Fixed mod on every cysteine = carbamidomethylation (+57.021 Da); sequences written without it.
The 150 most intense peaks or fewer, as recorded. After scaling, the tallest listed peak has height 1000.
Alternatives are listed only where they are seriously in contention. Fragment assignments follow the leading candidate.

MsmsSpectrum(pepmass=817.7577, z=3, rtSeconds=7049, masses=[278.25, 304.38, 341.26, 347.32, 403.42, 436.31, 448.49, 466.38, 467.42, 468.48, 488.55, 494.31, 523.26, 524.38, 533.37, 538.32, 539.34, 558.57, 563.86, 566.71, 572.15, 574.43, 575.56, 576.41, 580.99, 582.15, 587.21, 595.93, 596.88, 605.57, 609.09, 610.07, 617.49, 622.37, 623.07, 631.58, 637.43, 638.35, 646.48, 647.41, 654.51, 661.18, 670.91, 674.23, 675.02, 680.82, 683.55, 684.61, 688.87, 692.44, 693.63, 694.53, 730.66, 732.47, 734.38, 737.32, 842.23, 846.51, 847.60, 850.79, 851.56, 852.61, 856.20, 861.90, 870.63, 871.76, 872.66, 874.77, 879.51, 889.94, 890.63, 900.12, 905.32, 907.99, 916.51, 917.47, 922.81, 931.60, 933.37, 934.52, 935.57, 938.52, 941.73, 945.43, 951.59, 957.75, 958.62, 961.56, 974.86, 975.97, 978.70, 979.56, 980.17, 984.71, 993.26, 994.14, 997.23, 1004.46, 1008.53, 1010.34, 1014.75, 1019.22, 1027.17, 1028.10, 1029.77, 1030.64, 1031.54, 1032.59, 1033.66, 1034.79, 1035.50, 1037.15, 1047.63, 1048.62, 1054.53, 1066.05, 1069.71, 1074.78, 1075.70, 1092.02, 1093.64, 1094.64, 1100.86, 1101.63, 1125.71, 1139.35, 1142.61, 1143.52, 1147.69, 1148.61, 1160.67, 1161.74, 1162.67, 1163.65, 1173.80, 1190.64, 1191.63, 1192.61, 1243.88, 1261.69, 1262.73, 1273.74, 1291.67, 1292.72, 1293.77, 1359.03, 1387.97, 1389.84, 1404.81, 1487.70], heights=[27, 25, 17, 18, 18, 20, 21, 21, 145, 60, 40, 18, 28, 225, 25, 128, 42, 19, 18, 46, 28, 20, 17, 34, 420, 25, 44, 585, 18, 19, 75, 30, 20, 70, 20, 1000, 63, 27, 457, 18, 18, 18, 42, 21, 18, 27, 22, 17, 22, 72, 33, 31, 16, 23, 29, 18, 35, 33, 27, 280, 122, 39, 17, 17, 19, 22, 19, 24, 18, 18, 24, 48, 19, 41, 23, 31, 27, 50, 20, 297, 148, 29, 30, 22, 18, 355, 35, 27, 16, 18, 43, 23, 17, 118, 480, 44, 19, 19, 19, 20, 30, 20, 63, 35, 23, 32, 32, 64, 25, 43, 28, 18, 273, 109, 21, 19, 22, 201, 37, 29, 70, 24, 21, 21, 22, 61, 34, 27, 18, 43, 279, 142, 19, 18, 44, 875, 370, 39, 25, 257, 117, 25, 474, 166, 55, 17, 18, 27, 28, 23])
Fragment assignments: 467.42 -> y3, 538.32 -> y4, 637.43 -> y5, 1093.64 -> y9, 1190.64 -> y10, 595.93 -> y10²⁺, 1291.67 -> y11, 646.48 -> y11²⁺, 1404.81 -> y12, 466.38 -> b4, 692.44 -> b6, 934.52 -> b8, 1047.63 -> b9, 524.38 -> b9²⁺, 1160.67 -> b10, 580.99 -> b10²⁺, 1261.69 -> b11, 631.58 -> b11²⁺, 850.79 -> b15²⁺, 907.99 -> b16²⁺, 957.75 -> b17²⁺, 993.26 -> b18²⁺, 1074.78 -> b19²⁺, 734.38 -> y6-NH3, 961.56 -> y8-NH3, 916.51 -> b8-H2O, 917.47 -> b8-NH3, 468.48 -> y3 iso1, 539.34 -> y4 iso1, 638.35 -> y5 iso1, 693.63 -> b6 iso1, 935.57 -> b8 iso1, 1048.62 -> b9 iso1, 1094.64 -> y9 iso1, 1161.74 -> b10 iso1, 1191.63 -> y10 iso1, 1262.73 -> b11 iso1, 1292.72 -> y11 iso1
ID: HNITPEIELITPDQVNVAYER (firm)
Mods: none
Theoretical neutral mass: 2450.2442 Da
Precursor mass error: +2.9 ppm
Matched intensity: 72%
Bond coverage: 12 of 20
Taxon: Bdellovibrio bacteriovorus

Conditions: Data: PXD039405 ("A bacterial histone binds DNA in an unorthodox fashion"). The study tests whether the histone-fold protein Bd0055 is an abundant chromatin component in the predatory bacterium Bdellovibrio bacteriovorus. Label-free proteomics was done on whole cell extracts of attack-phase cells and on sucrose-gradient fractions (soluble top fraction versus nucleoid fraction) to measure protein abundance and nucleoid enrichment. This deposit holds whole cell extract runs and top-fraction runs, each in duplicate. Sample details: organism: Bdellovibrio bacteriovorus; material: cells; extract: sucrose gradient top fraction (soluble cytosolic proteins); method: LTQ Orbitrap Velos, CID, 120 min stepped gradient. The digest was prepared with trypsin. The technique used to fragment the peptides was CID. Expect fragment mass errors of up to 0.5 m/z.